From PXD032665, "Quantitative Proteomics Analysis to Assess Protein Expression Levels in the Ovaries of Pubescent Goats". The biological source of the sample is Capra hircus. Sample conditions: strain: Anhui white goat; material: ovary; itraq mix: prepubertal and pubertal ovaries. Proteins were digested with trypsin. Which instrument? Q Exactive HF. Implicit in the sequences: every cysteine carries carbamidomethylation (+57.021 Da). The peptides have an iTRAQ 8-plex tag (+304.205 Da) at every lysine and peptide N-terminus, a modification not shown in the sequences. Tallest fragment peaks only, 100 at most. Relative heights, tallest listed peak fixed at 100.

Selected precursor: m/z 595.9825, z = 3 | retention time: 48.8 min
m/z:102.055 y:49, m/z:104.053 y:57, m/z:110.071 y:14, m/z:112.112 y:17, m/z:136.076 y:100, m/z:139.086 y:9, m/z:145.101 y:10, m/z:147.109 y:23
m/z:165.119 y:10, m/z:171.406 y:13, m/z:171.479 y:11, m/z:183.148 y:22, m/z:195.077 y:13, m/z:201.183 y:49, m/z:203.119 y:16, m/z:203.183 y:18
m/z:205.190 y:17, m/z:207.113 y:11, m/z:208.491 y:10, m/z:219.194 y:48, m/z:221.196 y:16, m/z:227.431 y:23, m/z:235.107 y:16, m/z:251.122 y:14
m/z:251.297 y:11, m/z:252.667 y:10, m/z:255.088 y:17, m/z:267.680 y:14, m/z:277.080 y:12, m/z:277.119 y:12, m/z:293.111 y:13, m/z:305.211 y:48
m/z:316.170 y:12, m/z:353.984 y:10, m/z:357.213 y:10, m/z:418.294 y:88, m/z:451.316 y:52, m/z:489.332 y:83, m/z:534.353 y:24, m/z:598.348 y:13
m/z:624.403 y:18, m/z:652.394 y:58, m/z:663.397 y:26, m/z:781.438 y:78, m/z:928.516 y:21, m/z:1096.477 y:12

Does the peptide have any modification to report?
Yes (oxidation on M8).

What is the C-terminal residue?
K = lysine.

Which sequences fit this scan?
IAYEFMEM(+15.99)K
How sure: 95%

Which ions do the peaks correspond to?
102.06 immonium E, 104.05 immonium M, 136.08 immonium Y, 207.11 internal AY-CO, 235.11 internal AY, 277.12 internal EF, 293.11 internal YE, 305.21 intact tag, 418.29 b1, 451.32 y1, 489.33 b2, 534.35 y2-CH4SO, 598.35 y2, 624.40 a3, 652.39 b3, 663.40 y3-CH4SO, 781.44 b4

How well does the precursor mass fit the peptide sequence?
Calculation gives m/z 595.9840, hence an error of -2.6 ppm.

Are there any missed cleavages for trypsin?
No.

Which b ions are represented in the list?
b1, b2, b3 and b4.

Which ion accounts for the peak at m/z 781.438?
The identity of the m/z 781.438 peak is b4: the first 4 residues (IAYE), charge 1+.